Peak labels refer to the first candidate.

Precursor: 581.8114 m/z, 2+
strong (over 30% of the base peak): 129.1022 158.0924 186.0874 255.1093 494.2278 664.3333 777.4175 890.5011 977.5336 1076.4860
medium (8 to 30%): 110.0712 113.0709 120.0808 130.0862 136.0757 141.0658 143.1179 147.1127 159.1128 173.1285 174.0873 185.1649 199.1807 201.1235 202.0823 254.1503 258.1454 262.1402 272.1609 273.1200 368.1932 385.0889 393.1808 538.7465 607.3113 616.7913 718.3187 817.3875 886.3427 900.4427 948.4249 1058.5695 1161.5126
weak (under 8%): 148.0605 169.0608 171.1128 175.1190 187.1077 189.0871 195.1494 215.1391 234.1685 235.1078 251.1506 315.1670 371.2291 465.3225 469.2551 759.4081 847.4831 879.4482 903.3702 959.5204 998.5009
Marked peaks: 129.10: y1-H2O, 130.09: y1-NH3, 143.12: internal-IG-CO, 147.11: y1, 158.09: a2, 169.06: b2-NH3, 171.11: internal-IG, 173.13: internal-SL-CO, 186.09: b2, 201.12: internal-SL, 215.14: internal-LT, 254.15: internal-ASL-H2O, 255.11: b3-H2O, 262.14: y2, 272.16: internal-ASL, 273.12: b3, 368.19: b4-H2O, 371.23: internal-SLIG, 393.18: y3, 494.23: y4, 607.31: y5, 664.33: y6, 759.41: y7-H2O, 777.42: y7, 890.50: y8, 959.52: y9-H2O, 977.53: y9, 998.50: b10-H2O
Best match: NASLIGLTMDK - 99%
Elemental formula: C49H87N13O17S
Monoisotopic mass: 1161.6064 Da
Precursor error: +1.6 ppm
Explained intensity: 62%
Residues whose order the peaks leave open: N1-A2

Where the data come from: The proteins underwent trypsin digestion. Acquisition was done on Orbitrap Exploris 480.